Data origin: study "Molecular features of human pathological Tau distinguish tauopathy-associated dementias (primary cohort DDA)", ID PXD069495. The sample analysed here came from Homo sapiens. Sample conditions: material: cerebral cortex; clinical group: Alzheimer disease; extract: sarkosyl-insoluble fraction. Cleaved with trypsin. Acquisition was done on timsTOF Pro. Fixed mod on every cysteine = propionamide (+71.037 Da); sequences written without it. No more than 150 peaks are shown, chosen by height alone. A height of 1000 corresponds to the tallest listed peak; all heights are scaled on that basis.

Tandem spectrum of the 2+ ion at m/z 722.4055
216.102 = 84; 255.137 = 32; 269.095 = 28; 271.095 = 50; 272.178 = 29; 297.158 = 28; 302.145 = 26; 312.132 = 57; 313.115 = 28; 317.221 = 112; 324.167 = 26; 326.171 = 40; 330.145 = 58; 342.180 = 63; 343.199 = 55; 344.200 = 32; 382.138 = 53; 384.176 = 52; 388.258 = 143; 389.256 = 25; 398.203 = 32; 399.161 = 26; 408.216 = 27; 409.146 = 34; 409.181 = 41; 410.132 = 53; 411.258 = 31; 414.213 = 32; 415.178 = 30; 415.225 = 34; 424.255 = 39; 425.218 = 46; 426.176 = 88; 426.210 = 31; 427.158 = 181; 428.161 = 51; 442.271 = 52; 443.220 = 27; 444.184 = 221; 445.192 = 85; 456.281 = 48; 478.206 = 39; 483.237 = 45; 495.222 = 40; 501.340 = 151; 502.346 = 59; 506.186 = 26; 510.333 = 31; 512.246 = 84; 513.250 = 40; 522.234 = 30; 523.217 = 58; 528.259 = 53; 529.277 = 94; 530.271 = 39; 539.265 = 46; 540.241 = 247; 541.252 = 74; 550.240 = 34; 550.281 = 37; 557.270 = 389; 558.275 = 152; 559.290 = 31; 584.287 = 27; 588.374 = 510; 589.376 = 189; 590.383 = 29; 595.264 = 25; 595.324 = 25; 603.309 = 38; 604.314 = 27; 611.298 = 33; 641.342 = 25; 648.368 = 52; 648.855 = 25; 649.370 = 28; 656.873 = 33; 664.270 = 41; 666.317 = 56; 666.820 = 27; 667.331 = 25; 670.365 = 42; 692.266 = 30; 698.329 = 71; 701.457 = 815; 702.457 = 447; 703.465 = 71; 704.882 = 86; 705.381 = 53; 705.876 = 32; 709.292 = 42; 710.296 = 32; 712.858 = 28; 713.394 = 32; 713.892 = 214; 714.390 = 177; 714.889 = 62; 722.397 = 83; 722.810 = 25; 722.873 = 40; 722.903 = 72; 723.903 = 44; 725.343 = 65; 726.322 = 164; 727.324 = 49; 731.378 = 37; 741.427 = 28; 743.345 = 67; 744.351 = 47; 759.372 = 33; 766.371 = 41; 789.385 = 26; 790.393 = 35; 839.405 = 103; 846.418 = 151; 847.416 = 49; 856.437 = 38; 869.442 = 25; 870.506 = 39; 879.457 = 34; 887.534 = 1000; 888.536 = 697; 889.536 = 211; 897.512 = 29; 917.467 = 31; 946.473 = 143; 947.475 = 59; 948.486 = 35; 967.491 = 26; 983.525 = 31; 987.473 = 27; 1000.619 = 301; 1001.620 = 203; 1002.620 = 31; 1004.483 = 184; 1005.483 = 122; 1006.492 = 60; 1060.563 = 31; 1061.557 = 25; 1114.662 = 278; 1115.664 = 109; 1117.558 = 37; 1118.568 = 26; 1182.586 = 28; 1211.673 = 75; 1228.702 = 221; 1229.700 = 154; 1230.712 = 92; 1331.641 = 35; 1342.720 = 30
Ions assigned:
216.102	b2
302.145	a3
312.132	b3-H2O
313.115	b3-NH3
317.221	y3
330.145	b3
342.180	internal NNL
343.199	internal SLAA
388.258	y4
414.213	internal NLW
426.176	b4-H2O
427.158	b4-NH3
428.161	b4-NH3 isotope
444.184	b4
501.340	y5
502.346	y5 isotope
528.259	internal NNLW
529.277	a5
539.265	b5-H2O
540.241	b5-NH3
557.270	b5
558.275	b5 isotope
588.374	y6
589.376	y6 isotope
590.383	y6 2nd isotope
656.873	y12-NH3 2+
701.457	y7
702.457	y7 isotope
703.465	y7 2nd isotope
713.394	precursor-H2O 2+
713.892	precursor-NH3 2+
714.390	precursor-NH3 2+ isotope
714.889	precursor-NH3 2+ 2nd isotope
725.343	b6-H2O
726.322	b6-NH3
727.324	b6-NH3 isotope
743.345	b6
744.351	b6 isotope
839.405	b7-NH3
856.437	b7
870.506	y8-NH3
887.534	y8
888.536	y8 isotope
889.536	y8 2nd isotope
1000.619	y9
1001.620	y9 isotope
1002.620	y9 2nd isotope
1114.662	y10
1115.664	y10 isotope
1211.673	y11-NH3
1228.702	y11
1229.700	y11 isotope
1230.712	y11 2nd isotope
First choice: NTNNLWISLAAVK
Match confidence: confident, 99%
Alternatives: nothing close
Theoretical neutral mass: 1442.7882 Da | Share of listed intensity explained: 68% | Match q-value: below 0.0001 | Protein match: UTP--glucose-1-phosphate uridylyltransferase (UGP2, Q16851) | Species: Homo sapiens | Order taken from the database: N1-T2, A11-K13